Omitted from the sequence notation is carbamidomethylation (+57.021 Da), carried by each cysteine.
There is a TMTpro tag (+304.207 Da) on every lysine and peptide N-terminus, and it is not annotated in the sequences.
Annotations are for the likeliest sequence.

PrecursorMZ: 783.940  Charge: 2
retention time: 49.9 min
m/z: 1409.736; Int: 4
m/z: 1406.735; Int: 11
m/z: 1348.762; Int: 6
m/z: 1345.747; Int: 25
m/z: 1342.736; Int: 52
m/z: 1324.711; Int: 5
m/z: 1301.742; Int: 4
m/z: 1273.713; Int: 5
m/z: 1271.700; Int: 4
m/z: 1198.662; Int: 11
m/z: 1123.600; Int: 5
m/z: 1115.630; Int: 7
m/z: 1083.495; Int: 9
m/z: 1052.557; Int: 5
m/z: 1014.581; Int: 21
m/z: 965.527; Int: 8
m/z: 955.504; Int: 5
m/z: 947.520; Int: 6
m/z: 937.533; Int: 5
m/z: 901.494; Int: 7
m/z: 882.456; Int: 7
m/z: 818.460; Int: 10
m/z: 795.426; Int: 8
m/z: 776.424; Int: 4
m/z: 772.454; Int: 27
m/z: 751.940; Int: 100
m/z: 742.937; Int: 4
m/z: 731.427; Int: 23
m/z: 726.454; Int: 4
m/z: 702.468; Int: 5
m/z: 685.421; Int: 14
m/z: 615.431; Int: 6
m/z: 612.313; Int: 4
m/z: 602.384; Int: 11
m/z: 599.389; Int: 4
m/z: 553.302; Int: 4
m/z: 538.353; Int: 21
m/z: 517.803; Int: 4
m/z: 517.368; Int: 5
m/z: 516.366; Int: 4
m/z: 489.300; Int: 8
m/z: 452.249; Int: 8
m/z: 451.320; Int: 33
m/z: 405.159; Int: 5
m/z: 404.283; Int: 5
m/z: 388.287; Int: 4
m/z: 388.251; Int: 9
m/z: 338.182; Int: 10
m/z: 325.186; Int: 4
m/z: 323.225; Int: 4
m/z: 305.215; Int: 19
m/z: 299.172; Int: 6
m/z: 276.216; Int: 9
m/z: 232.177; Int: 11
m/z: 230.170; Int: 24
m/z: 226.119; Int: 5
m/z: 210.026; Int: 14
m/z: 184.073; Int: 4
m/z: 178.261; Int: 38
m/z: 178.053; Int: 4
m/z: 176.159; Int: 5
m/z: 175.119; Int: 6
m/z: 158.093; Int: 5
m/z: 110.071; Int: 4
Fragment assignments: {"tag ion": 305.215, "y1": 451.320, "b1": 452.249, "b2-CH4SO": 489.300, "y2": 538.353, "b2": 553.302, "b3-CH4SO": 602.384, "y3": 685.421, "b4-CH4SO": 731.427, "p-CH4SO++": 751.940, "y4": 772.454, "b4": 795.426, "b5-CH4SO": 818.460, "b5": 882.456, "y5": 901.494, "b6-CH4SO": 965.527, "y6": 1014.581, "b7-CH4SO": 1052.557, "y7": 1115.630}
Leading candidate: M[Oxidation]TLESFSK (0.99)
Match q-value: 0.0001
Protein match: Glutathione S-transferase omega-1 (Gsto1, O09131)
Position in protein: 115-122
Taxon: Mus musculus
Precursor neutral mass: 1565.865 Da

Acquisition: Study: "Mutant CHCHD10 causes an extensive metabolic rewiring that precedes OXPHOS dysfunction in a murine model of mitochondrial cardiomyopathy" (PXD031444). Organism of origin: Mus musculus. Recorded for this sample: material: heart. Proteins were digested with trypsin. The instrument was Orbitrap Fusion Lumos, and the fragmentation method was HCD.